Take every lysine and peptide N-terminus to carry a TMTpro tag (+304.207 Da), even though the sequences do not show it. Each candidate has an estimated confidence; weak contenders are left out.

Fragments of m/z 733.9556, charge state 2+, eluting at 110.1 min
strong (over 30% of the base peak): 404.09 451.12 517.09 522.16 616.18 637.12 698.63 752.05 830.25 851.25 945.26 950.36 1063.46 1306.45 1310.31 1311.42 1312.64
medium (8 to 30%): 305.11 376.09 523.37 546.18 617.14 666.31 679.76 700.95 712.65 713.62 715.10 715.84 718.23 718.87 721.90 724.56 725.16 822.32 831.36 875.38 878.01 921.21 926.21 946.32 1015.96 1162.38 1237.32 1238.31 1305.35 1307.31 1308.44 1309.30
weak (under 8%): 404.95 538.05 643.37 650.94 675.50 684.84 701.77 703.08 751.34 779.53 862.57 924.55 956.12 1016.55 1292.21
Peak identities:
376.09: a1
404.09: b1
404.95: b1 13C
451.12: y1
517.09: b2
522.16: y2
616.18: b3
617.14: b3 13C
637.12: y3
724.56: precursor-H2O²⁺
752.05: y4
830.25: b5
831.36: b5 13C
851.25: y5
945.26: b6
946.32: b6 13C
950.36: y6
1016.55: b7
1063.46: y7
Match: VLVVDDAK (firm)
Error: -2.4 ppm
Neutral mass: 1465.897 Da
Order taken from the database: none

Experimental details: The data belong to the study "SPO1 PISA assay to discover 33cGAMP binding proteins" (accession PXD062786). The sample was sourced from Bacillus phage SPO1. Sample conditions: material: phage-infected cell lysate; extract: soluble protein after heat treatment (PISA); multiplexed conditions: buffer control, 3′3′-cGAMP 200 µM, 3′3′-cGG 200 µM; heat gradient 48–58 °C. The digest was prepared with trypsin. The measurements used Orbitrap Eclipse as the mass spectrometer and CID for fragmentation. Fragments were measured at unit resolution, so match them within 0.5 m/z.